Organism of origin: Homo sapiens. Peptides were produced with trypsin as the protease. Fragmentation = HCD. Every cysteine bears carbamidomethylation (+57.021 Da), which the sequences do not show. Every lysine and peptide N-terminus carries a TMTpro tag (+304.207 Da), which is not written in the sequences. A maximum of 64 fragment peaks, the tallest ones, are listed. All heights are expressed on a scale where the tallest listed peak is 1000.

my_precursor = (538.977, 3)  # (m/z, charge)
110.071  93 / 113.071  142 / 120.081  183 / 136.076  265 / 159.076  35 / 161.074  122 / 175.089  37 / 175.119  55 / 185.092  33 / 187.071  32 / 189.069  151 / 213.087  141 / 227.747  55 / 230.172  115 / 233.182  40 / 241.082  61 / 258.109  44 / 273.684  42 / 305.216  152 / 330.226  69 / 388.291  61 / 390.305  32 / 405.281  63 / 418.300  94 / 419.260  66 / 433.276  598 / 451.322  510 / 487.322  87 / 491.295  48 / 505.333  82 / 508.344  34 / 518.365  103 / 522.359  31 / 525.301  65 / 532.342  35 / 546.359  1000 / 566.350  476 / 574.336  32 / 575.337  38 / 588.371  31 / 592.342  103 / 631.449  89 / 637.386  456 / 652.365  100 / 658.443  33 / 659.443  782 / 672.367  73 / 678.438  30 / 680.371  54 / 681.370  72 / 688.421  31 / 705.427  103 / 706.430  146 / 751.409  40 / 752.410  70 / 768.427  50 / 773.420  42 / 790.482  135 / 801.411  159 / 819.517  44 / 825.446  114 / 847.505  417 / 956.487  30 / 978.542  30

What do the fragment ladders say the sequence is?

A neutral mass of 1613.909 Da follows from the precursor at m/z 538.977 with charge 3+.

y ladder as read from the C-terminus, with water plus a proton (19.018) as the base:
y1 451.322: +432.304 = K(+304.21)
y2 566.350: +115.028 = D
y3 637.386: +71.036 = A
y4 768.427: +131.041 = M
y5 825.446: +57.019 = G
y6 956.487: +131.041 = M
Subtracting the last y ion from MH+: 658.43 = an open gap

b series, N-terminal residue first, counted from a proton (1.007):
b1 433.276: +432.269 = Q with the terminal +304.21
b2 546.359: +113.083 = L/I
b3 659.443: +113.084 = L/I
b4 790.482: +131.039 = M
b5 847.505: +57.023 = G
b6 978.542: +131.037 = M
From the final b ion to the full peptide (MH+, water subtracted): 618.36 = perhaps K(+304.21) + W (order unknown)

It matches QLLMGMADK, which is 1613.913 Da by calculation. Note that the steps do not separate L from I.

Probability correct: 0.99
Assignments:
- y1, 451.322
- y2, 566.350
- y3, 637.386
- y4, 768.427
- y5, 825.446
- y6, 956.487
- b1, 433.276
- b2, 546.359
- b3, 659.443
- b4, 790.482
- b5, 847.505
- b6, 978.542
- y4-NH3, 751.409
- a1, 405.281
- a2, 518.365
- a3, 631.449
- int. AD-CO, 159.076
- int. MG-CO, 161.074
- int. AD, 187.071
- int. MG, 189.069
- intact tag, 305.216